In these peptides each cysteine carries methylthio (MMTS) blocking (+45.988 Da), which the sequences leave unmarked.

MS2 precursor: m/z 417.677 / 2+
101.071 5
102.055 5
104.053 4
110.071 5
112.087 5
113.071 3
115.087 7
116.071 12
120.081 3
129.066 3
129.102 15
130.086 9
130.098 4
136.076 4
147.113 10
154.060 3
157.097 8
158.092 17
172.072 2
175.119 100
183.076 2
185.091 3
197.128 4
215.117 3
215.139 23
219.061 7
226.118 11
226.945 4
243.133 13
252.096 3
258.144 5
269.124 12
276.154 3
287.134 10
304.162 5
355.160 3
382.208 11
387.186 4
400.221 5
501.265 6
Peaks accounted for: 129.102 y1-18, 147.113 y1, 130.086 y1-17, 157.097 a2, 501.265 y4, 258.144 y2-18, 101.071 imm(Q), 102.055 imm(E), 387.186 y3-17, 276.154 y2, 185.091 b2
Sequence: SPCPQEK [0.90]
Chemical formula: C33H55N9O12S2 | Calculated monoisotopic mass: 833.3412 Da | Protein: Serine/arginine repetitive matrix protein 2 (SRRM2, Q9UQ35) | Neutral mass: 833.339 Da | Residues whose order the peaks leave open: S1-P2, P4-Q5

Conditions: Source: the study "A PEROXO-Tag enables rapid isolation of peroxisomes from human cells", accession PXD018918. Sampled organism(s): Homo sapiens. The sample: strain: HEK293T; material: whole-cell lysate; extract: none (whole-cell digest); pool: Control-PEROXO and HA-PEROXO cells combined, high pH fractionated. The digest was prepared with trypsin. Instrument = Q Exactive HF-X.